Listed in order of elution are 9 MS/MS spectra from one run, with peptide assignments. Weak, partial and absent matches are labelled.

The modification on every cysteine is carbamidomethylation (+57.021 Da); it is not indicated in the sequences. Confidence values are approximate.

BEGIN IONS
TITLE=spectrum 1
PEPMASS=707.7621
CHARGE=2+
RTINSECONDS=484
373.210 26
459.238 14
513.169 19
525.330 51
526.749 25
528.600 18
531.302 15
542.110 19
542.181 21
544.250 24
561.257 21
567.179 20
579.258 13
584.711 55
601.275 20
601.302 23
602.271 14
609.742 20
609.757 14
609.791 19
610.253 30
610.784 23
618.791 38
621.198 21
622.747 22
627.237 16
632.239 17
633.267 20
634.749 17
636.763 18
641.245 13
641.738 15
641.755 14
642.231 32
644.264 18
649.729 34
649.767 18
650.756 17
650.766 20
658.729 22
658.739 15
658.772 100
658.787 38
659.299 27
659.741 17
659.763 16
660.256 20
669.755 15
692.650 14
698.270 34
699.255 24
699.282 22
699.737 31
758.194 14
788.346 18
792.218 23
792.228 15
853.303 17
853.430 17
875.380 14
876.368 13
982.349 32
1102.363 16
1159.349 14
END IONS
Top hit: HDSSDT[+79.9663]S[+79.9663]PPRR 0.25; HDSS[+79.9663]DTS[+79.9663]PPRR 0.15; HDS[+79.9663]SDTS[+79.9663]PPRR 0.15
The doubt is over which residue is modified.
Assignments (best match):
* 525.33 = y4
* 542.18 = b5
* 792.22 = b7-H3PO4
* 658.77 = prec-H3PO4++
* 699.26 = prec-NH3++

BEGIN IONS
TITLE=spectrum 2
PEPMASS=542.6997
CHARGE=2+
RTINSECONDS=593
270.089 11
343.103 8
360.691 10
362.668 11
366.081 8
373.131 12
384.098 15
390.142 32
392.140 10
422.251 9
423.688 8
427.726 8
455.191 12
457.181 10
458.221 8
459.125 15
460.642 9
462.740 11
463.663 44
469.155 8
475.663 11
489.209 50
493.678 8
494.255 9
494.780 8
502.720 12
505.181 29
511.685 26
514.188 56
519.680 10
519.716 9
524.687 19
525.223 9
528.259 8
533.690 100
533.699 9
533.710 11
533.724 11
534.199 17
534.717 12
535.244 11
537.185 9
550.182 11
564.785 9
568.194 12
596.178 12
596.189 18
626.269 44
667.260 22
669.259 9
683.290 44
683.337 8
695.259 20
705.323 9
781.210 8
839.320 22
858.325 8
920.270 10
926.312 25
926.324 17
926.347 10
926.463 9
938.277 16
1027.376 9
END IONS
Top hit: GTY[+79.9663]GHVY[+79.9663]K 0.99
PTMs: phosphorylation on Y3 and phosphorylation on Y7
Elemental formula: C43H63N11O18P2
Precursor error: +1.9 ppm
Intensity explained: 55%
Bonds covered: 7 of 7
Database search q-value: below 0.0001
Assignments:
* 390.14 = y2
* 489.21 = y3
* 626.27 = y4
* 683.29 = y5
* 926.32 = y6
* 463.66 = y6++
* 1027.38 = y7
* 514.19 = y7++
* 459.13 = b4
* 596.19 = b5
* 695.26 = b6
* 938.28 = b7
* 505.18 = y7-H2O++
* 384.10 = b3-H2O
* 920.27 = b7-H2O
* 460.64 = b7-H2O++
* 568.19 = a5
* 667.26 = a6
* 533.69 = prec-H2O++
* 343.10 = internal VY[+79.9663]
* 537.19 = internal Y[+79.9663]GHV

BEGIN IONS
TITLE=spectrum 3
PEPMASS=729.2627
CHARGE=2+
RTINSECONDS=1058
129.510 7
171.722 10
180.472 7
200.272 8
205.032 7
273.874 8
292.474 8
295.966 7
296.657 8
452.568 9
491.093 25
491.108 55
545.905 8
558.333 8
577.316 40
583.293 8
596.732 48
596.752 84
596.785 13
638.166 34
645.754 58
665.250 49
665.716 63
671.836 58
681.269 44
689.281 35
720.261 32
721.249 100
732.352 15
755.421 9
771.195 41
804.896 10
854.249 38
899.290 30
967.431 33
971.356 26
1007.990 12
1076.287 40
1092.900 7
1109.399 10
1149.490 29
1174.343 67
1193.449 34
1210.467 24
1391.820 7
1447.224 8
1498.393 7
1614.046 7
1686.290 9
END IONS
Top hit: SCY[+79.9663]FY[+79.9663]HGVHK 0.90; S[+79.9663]CYFY[+79.9663]HGVHK 0.05
The doubt is over which residue is modified.
PTMs: phosphorylation on Y3 and phosphorylation on Y5
Elemental formula: C60H82N16O21P2S
Precursor error: +4.9 ppm
Intensity explained: 20%
Bonds covered: 5 of 9
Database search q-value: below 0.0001
Assignments (best match):
* 577.32 = y5
* 967.43 = y7
* 1210.47 = y8
* 491.09 = b3
* 638.17 = b4
* 1174.34 = b8
* 720.26 = prec-H2O++

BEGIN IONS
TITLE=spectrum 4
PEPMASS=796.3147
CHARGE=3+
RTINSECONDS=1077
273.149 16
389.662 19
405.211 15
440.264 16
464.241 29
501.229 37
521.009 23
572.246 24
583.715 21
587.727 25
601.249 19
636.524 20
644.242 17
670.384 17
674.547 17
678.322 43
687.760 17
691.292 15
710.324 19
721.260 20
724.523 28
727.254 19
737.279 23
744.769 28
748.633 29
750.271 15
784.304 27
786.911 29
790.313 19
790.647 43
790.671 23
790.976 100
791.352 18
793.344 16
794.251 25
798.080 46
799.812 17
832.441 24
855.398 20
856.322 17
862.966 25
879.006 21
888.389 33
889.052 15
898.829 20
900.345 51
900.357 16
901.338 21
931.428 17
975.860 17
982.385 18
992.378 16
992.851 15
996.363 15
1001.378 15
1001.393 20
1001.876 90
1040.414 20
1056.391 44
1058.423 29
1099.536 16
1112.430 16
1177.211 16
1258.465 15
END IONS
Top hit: GSQIDSHSSNSNY[+79.9663]HDSWETR 0.98
PTMs: phosphorylation on Y13
Elemental formula: C94H136N31O41P
Precursor error: -1.0 ppm
Intensity explained: 31%
Bonds covered: 11 of 19
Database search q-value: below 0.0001
Assignments:
* 405.21 = y3
* 678.32 = y5
* 793.34 = y6
* 644.24 = y9++
* 687.76 = y10++
* 744.77 = y11++
* 900.35 = y14++
* 1001.38 = y16++
* 501.23 = b5
* 898.83 = b16++
* 1056.39 = b18++
* 992.38 = y16-H2O++
* 992.85 = y16-NH3++
* 790.31 = prec-H2O+++
* 790.65 = prec-NH3+++
* 790.98 = prec-NH3+++ isotope

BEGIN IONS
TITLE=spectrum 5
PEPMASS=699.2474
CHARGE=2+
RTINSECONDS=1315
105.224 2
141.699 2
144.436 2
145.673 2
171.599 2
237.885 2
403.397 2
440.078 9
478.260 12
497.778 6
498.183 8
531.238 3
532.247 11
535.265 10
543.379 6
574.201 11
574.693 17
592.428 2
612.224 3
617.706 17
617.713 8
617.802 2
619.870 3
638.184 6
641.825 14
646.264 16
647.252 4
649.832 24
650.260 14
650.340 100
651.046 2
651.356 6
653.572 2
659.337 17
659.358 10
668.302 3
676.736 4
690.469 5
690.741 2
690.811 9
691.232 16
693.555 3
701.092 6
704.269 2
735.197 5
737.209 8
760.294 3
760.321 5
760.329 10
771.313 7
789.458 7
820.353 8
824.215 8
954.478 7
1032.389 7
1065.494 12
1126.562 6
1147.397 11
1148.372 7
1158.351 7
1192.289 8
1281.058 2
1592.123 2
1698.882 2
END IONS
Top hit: YSGSY[+79.9663]NDY[+79.9663]LR 0.65; YSGS[+79.9663]YNDY[+79.9663]LR 0.25
The doubt is over which residue is modified.
Assignments (best match):
* 531.24 = y3
* 646.26 = y4
* 760.29 = y5
* 1147.40 = y8
* 574.20 = y8++
* 617.71 = y9++
* 638.18 = b5
* 735.20 = b6-NH3
* 650.26 = prec-H3PO4++
* 690.74 = prec-NH3++

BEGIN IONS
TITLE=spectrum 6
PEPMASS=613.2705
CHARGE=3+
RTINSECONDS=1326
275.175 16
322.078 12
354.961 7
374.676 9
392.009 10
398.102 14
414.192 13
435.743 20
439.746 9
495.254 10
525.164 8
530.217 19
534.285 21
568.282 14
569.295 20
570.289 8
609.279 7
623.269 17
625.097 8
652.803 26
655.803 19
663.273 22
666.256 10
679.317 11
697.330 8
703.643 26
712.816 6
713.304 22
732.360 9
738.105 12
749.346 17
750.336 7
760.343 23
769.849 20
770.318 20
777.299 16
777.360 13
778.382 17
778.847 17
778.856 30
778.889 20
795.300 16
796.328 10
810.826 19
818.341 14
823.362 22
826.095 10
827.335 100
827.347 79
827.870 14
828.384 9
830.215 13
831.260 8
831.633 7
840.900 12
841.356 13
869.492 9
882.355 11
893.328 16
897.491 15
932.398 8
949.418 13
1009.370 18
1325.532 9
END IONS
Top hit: ALGGDVSDQSLESHS[+79.9663]QK 0.65; ALGGDVSDQSLES[+79.9663]HSQK 0.25
The doubt is over which residue is modified.
Assignments (best match):
* 275.18 = y2
* 666.26 = y5
* 795.30 = y6
* 1325.53 = y11
* 663.27 = y11++
* 712.82 = y12++
* 770.32 = y13++
* 827.34 = y15++
* 414.19 = b5
* 568.28 = y5-H3PO4
* 697.33 = y6-H3PO4
* 777.30 = y6-H2O
* 818.34 = y15-H2O++
* 495.25 = b6-H2O

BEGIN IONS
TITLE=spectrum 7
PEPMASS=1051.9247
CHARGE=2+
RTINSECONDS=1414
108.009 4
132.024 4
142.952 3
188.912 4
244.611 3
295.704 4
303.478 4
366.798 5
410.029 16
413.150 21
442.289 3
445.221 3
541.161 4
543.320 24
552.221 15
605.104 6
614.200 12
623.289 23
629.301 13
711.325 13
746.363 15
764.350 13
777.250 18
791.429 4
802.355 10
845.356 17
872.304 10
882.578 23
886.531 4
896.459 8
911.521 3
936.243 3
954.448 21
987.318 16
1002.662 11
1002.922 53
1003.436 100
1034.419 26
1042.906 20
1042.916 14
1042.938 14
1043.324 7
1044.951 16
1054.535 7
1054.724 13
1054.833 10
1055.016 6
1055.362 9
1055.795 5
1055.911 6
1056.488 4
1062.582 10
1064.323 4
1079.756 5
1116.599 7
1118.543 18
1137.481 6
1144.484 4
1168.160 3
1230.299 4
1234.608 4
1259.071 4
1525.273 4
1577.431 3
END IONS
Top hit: [+42.0106]-AAGGDHGS[+79.9663]PDSYRS[+79.9663]PLASR 0.35; [+42.0106]-AAGGDHGSPDSY[+79.9663]RS[+79.9663]PLASR 0.10; [+42.0106]-AAGGDHGS[+79.9663]PDSY[+79.9663]RSPLASR 0.05
The doubt is over which residue is modified.
Assignments (best match):
* 543.32 = y5
* 845.36 = y14++
* 872.30 = b9
* 987.32 = b10
* 1002.92 = prec-H3PO4++
* 1042.92 = prec-H2O++

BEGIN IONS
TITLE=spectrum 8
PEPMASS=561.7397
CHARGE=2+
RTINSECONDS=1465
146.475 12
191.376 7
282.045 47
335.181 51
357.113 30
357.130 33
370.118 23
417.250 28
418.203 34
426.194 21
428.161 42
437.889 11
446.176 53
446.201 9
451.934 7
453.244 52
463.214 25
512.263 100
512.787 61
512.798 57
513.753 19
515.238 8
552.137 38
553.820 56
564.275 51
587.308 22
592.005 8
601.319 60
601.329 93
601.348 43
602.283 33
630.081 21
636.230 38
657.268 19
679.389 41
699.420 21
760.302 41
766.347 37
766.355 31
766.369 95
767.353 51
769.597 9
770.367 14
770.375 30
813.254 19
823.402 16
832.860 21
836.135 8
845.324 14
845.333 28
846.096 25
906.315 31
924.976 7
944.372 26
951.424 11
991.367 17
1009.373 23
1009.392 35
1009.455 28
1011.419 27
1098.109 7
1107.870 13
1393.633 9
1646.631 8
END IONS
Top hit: LY[+79.9663]AMQTGMK 0.90
PTMs: phosphorylation on Y2
Elemental formula: C45H76N11O16PS2
Precursor error: -0.2 ppm
Intensity explained: 12%
Bonds covered: 6 of 8
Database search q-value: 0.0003
Assignments:
* 335.18 = y3
* 564.28 = y5
* 766.36 = y7
* 1009.39 = y8
* 428.16 = b3
* 845.32 = b7
* 991.37 = y8-H2O

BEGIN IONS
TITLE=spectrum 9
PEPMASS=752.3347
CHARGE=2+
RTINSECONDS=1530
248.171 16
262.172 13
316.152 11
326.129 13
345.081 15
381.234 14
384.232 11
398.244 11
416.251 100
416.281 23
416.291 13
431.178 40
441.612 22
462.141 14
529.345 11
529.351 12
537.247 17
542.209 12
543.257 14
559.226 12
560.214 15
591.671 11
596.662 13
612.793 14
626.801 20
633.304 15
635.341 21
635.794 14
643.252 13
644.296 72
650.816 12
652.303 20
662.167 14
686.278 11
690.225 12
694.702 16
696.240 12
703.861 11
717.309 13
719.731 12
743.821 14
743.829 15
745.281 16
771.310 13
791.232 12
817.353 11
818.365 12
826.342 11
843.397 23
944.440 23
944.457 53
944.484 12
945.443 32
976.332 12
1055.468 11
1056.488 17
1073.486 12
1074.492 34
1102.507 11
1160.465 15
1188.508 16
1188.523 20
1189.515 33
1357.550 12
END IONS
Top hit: SEVDETY[+79.9663]ALPATK 0.99
PTMs: phosphorylation on Y7
Elemental formula: C62H99N14O27P
Precursor error: +0.4 ppm
Intensity explained: 39%
Bonds covered: 8 of 12
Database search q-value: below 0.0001
Assignments:
* 416.25 = y4
* 529.35 = y5
* 843.40 = y7
* 944.46 = y8
* 1073.49 = y9
* 537.25 = y9++
* 1188.52 = y10
* 644.30 = y11++
* 316.15 = b3
* 431.18 = b4
* 560.21 = b5
* 1357.55 = b12
* 398.24 = y4-H2O
* 1055.47 = y9-H2O
* 635.79 = y11-NH3++
* 542.21 = b5-H2O
* 643.25 = b6-H2O
* 743.82 = prec-NH3++

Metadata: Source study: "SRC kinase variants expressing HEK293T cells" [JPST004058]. organism=Homo sapiens. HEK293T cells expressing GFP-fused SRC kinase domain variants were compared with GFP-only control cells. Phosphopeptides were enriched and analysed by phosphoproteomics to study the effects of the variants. Sample details: strain: HEK293T; material: cell lysate; extract: TiO2 phosphopeptide enrichment. The proteins were cleaved with trypsin.